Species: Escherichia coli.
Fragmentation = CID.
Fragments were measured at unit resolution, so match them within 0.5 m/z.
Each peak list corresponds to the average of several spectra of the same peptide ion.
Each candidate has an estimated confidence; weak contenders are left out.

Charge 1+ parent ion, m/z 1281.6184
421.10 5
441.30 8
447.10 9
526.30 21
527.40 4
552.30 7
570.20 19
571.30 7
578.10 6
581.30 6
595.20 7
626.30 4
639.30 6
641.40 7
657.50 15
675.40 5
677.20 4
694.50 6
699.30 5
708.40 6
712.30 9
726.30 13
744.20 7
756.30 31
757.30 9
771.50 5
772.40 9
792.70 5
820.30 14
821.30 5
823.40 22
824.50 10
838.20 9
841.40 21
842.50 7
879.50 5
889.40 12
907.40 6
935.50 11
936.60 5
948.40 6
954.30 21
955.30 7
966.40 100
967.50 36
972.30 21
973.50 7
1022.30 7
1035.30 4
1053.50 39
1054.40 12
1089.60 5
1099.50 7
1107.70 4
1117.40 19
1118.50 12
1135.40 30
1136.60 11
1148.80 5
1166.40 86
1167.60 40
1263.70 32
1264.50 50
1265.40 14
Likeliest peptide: DLSPLWEMYK
P(correct): 99%
Modified residues: none
Formula: C60H88N12O17S
Theoretical neutral mass: 1280.6111 Da
Bonds covered: 8 of 9
Labelled peaks:
y3: 441.30
b5: 526.30
b5 iso1: 527.40
y4: 570.20
y4 iso1: 571.30
b6: 712.30
y5: 756.30
y5 iso1: 757.30
b7-H2O: 823.40
b7-H2O iso1: 824.50
b7: 841.40
b7 iso1: 842.50
b8-H2O: 954.30
b8-H2O iso1: 955.30
y7: 966.40
y7 iso1: 967.50
b8: 972.30
y8: 1053.50
y8 iso1: 1054.40
b9-H2O: 1117.40
b9-H2O iso1: 1118.50
b9: 1135.40
b9 iso1: 1136.60
y9: 1166.40
y9 iso1: 1167.60
precursor-H2O: 1263.70
precursor-NH3: 1264.50